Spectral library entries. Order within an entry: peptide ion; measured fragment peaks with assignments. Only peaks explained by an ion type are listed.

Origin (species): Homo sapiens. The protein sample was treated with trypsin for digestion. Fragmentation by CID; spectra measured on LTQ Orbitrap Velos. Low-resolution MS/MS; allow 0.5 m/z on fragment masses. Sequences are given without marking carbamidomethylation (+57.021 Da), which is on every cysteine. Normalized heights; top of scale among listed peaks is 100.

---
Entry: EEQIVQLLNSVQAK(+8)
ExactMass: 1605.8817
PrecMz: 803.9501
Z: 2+
mass_to_charge: [453.2,540.2,581.1,599.2,654.3,655.3,727.2,767.4,822.4,840.4,880.4,881.5,936.5,953.4,954.4,990.5,1008.5,1009.4,1107.5,1108.5,1154.5,1235.5]
intensity: [13,26,25,15,81,24,19,82,19,21,57,31,13,31,16,13,100,54,40,32,17,12]
assignment: ["y4","y5","b5-H2O","b5","y6","y6+i","b6","y7","b7-H2O","b7","y8","y8+i","b8-NH3","b8","b8+i","y9-H2O","y9","y9+i","y10","y10+i","b10","b11-H2O"]
Estimated confidence: confident, 99%

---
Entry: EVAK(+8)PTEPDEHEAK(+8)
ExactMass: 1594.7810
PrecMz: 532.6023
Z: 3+
mass_to_charge: [417.3,488.4,492.3,580.9,621.2,676.9,684.5,736.5,763.4,833.4,834.4]
intensity: [100,11,16,56,19,39,27,14,12,29,16]
assignment: ["y7(2+)","b9(2+)","y4","y10(2+)","y5 or b11(2+)","b12-H2O(2+)","y12(2+)","y6","b7","y7","y7+i"]
Estimated confidence: confident, 99%